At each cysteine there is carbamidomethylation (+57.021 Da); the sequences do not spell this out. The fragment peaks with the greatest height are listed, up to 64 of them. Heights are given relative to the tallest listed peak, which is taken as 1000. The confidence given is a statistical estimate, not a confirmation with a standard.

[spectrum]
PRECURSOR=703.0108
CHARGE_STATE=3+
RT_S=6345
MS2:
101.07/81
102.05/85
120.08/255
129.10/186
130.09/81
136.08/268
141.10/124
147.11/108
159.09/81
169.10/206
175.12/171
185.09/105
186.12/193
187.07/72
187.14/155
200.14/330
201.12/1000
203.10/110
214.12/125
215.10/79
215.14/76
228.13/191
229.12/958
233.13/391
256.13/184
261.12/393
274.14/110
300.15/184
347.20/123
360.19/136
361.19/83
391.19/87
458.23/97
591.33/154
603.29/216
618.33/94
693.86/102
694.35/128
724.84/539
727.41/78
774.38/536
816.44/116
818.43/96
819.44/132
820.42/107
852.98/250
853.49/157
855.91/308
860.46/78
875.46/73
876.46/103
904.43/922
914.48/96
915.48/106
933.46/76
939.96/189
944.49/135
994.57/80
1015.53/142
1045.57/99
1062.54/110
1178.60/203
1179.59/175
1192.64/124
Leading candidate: DLAPYVGADLEVMDRDATR, probability 99%
Modified residues: none
Bonds covered: 9 of 18
Neutral mass: 2106.011 Da
Residues whose order the peaks leave open: D1-L2, G7-D9, L10-D14, R15-D16, A17-T18
Peak identities: immonium E 102.05, immonium Y 136.08, int AP-CO 141.10, int AP 169.10, y1 175.12, int AD 187.07, a2 201.12, int VGA 228.13, b2 229.12, int PY-CO 233.13, int PY 261.12, b3 300.15, y3 347.20, int PYV 360.19, y10^2 603.29, y5 618.33, y13^2 724.84, y14^2 774.38, y15^2 855.91, y16^2 904.43, y17^2 939.96

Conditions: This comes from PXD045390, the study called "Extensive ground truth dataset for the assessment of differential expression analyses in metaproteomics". The proteins underwent trypsin digestion. Tandem mass spectra were obtained on Orbitrap Exploris 480 by means of HCD fragmentation.